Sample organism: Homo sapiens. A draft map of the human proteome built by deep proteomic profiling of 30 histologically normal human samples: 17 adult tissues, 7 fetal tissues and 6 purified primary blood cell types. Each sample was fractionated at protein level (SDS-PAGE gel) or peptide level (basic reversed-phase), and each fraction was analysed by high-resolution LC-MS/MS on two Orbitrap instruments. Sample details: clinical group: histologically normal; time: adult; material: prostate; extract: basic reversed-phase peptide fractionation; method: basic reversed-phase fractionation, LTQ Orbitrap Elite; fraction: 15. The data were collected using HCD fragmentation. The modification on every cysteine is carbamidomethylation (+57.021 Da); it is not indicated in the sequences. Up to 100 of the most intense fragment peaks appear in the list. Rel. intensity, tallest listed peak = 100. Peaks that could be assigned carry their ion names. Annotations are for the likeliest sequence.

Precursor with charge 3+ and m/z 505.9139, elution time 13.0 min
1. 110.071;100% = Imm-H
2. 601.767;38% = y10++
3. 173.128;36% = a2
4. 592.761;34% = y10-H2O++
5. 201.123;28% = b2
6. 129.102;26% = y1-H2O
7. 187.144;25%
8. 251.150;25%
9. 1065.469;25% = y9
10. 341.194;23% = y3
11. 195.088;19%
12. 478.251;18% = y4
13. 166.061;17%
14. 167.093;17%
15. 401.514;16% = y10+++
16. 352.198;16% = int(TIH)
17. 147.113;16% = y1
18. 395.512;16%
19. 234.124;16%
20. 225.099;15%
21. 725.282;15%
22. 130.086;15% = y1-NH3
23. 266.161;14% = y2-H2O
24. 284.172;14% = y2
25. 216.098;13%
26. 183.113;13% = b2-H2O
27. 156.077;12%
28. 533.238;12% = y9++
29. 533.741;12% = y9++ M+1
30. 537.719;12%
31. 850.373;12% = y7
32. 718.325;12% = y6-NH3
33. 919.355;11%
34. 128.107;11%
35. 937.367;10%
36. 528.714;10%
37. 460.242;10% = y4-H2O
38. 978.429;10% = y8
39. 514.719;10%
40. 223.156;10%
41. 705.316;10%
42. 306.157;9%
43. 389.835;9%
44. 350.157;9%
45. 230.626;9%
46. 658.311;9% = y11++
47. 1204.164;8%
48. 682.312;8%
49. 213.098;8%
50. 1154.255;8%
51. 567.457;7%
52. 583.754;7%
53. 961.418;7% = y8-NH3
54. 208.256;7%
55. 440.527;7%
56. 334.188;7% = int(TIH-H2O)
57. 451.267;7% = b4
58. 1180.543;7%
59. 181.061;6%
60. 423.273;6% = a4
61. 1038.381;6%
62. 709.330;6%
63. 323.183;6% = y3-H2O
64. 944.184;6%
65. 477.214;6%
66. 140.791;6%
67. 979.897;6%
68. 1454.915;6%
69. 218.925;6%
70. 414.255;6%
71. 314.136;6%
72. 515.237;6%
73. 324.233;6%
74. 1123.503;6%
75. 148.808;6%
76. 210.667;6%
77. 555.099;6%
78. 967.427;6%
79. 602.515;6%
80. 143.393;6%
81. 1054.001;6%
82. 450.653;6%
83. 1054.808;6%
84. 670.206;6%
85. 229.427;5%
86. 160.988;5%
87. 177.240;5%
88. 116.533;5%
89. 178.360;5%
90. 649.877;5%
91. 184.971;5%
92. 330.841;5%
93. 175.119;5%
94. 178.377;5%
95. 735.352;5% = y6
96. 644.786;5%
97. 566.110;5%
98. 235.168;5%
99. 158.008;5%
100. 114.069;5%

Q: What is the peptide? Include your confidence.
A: VTIHSQDQEHGHK 99%